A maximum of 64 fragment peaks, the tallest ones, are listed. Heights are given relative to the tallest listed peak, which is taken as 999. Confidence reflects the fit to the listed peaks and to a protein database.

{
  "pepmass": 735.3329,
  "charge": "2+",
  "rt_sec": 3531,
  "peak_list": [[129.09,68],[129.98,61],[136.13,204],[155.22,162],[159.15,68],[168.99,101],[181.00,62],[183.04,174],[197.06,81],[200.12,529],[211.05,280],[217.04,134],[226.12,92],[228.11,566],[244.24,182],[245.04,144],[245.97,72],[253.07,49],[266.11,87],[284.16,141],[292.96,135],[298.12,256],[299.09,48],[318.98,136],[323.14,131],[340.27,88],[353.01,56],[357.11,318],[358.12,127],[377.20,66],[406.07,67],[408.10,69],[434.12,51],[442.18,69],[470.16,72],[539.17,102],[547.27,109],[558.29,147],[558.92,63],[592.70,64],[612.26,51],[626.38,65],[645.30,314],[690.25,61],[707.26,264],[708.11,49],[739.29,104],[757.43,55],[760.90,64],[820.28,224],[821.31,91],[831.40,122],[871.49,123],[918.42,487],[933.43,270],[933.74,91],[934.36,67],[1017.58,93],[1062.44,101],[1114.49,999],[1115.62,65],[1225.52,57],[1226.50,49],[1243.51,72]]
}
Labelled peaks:
318.98 y3 +GSR
434.12 y4 +D
547.27 y5 +L
707.26 y6 +C[+57.0215]
820.28 y7 +L
933.43 y8 +L
1062.44 y9 +E
1225.52 y10 +Y
408.10 b3 +DEY
690.25 y6-NH3
217.04 a2
136.13 imm(Y)
708.11 y6 isotope
821.31 y7 isotope
1226.50 y10 isotope
Rank 1: DEYELLC[+57.0215]LDGSR (0.99)
Modified residues: carbamidomethylation on C7
Mass error: +0.6 ppm
Matched intensity: 20%
Bonds covered: 8 of 11
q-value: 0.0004
Stretches of unproven order: D1-E2, G10-R12

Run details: The proteins underwent trypsin digestion. Fragmentation = HCD. Fragment m/z values are accurate only to about 0.5.